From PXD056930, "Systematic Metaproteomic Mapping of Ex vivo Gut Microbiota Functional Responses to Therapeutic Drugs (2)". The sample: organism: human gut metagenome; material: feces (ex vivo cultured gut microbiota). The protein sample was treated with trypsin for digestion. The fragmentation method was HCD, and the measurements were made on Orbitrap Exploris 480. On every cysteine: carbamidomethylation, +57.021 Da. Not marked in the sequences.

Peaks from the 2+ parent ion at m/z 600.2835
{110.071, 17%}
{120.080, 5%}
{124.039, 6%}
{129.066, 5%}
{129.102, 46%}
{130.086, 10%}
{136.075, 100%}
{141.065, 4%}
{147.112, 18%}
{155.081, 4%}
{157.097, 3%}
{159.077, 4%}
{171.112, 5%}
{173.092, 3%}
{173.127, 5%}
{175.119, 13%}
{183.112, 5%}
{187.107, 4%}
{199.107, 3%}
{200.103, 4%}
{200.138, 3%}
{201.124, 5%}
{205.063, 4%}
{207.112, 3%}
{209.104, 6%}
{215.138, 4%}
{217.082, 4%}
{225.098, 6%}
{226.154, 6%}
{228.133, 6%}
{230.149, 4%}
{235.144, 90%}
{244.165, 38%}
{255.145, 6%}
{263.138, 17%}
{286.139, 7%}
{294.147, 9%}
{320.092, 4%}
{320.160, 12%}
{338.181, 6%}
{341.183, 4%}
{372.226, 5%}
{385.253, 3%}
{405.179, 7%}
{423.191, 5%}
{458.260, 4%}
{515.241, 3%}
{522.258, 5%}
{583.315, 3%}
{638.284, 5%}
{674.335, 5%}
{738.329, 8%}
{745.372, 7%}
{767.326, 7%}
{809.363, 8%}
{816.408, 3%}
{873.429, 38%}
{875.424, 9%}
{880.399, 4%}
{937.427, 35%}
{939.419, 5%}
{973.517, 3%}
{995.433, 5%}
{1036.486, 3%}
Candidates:
* YVGAASEVEM[Oxidation]K: high
Mods: oxidation on M10
Theoretical neutral mass: 1198.5540 Da
Mass error: -1.3 ppm
Backbone bonds with an ion: 9 of 10
Precursor neutral mass: 1198.552 Da
Matched peaks: 136.075 (Y immonium), 235.144 (a2), 129.102 (y1-18), 873.429 (y9-64), 937.427 (y9), 147.112 (y1), 263.138 (b2), 320.160 (b3), 130.086 (y1-17), 294.147 (y2), 809.363 (y7), 738.329 (y6), 745.372 (y7-64), 405.179 (y3-18), 228.133 (int VGA), 674.335 (y6-64), 129.066 (int GA), 522.258 (y4), 423.191 (y3), 880.399 (y8), 230.149 (y2-64), 141.065 (int AS-18), 200.103 (int GAA), 217.082 (int SE), 159.077 (int AS), 458.260 (y4-64), 157.097 (int VG), 1036.486 (y10), 816.408 (y8-64)